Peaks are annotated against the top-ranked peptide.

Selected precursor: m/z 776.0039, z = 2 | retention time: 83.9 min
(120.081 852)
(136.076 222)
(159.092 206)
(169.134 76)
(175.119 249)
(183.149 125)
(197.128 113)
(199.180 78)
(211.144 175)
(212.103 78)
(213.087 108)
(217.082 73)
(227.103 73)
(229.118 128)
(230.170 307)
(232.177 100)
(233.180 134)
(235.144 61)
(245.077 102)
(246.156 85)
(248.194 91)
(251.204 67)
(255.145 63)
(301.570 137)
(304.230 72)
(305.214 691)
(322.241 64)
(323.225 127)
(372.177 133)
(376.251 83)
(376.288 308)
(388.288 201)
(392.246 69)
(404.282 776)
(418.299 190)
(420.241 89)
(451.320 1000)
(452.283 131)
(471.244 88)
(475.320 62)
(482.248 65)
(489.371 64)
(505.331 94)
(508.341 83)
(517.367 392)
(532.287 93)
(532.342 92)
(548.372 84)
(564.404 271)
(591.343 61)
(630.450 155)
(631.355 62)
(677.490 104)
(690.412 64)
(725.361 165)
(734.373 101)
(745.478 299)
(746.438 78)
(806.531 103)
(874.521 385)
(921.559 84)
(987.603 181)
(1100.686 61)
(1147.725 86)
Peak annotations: y1 451.320, b1 404.282, tag ion 305.214, b2 517.367, b5 874.521, a1 376.288, b4 745.478, y2 564.404, b6 987.603, b3 630.450, y3 677.490, y4 806.531, internal IIDE 471.244, y7 1147.725, y5 921.559, a2 489.371, b7 1100.686
Best hit: (tmtpro)-VIIDELIK(tmtpro)
Certainty: very low
Competing matches: (tmtpro)-VLLDEILK(tmtpro) (very low); (tmtpro)-VILDELLK(tmtpro) (very low)
Observed mass: 1549.993 Da

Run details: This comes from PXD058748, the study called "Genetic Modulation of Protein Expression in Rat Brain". The sample was sourced from Rattus norvegicus. Experimental condition: material: whole brain. Digest: trypsin. Spectra were acquired by HCD fragmentation; the instrument was Orbitrap Fusion.